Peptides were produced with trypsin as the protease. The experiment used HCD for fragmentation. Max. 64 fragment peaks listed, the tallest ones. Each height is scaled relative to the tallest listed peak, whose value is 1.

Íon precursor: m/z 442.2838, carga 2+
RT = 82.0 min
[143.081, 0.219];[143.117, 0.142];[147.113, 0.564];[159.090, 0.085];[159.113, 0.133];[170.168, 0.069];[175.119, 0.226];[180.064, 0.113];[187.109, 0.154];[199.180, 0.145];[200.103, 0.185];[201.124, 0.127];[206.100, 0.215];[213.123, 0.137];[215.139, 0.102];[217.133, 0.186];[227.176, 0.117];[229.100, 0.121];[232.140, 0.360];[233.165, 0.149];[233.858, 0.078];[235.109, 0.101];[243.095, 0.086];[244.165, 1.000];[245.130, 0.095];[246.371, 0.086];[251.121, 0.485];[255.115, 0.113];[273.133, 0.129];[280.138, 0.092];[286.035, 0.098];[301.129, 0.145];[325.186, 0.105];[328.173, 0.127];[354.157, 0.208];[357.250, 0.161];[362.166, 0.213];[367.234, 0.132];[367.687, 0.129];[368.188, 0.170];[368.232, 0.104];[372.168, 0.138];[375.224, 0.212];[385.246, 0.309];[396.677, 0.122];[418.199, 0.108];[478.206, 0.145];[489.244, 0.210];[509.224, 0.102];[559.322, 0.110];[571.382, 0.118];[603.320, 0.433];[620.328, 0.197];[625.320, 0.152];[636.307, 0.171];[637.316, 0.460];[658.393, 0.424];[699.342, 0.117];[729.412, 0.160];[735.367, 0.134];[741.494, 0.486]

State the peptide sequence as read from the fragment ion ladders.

For precursor m/z 442.2838 and charge 2+: neutral mass 882.553 Da.

The y-ion series, read from the C-terminus, with a start of 19.018 (water plus a proton):
y1 147.113: +128.095 = K
y2 244.165: +97.052 = P
y3 357.250: +113.085 = L/I
y5 571.382: +214.132 = a gap that could be L/I + T
y7 741.494: +170.112 = a gap that could be A + V, or G + L/I
What is left from the last y ion to MH+: 142.07 = tentatively A + A

Starting from a proton (1.007), the b series reads from the N-terminus:
b2 143.081: +142.074 = tentatively A + A
b3 200.103: +57.022 = G

From b 200.103, y 571.382 and the neutral mass: 113.08 = L/I

Reading, N- to C-terminus: {142.074}GL{214.132}LPK (unresolved stretches are given as masses). L is written for L/I.

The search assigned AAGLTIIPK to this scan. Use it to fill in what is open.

Gap 142.074 -> AA (142.074)
Gap 214.132 -> TI (214.132)
Whole peptide: calculated 882.554 Da, measured 882.553.

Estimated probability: 0.99
Peak assignments: 147.113 y1, 244.165 y2, 357.250 y3, 571.382 y5, 741.494 y7, 143.081 b2, 200.103 b3, 385.246 int. GLTI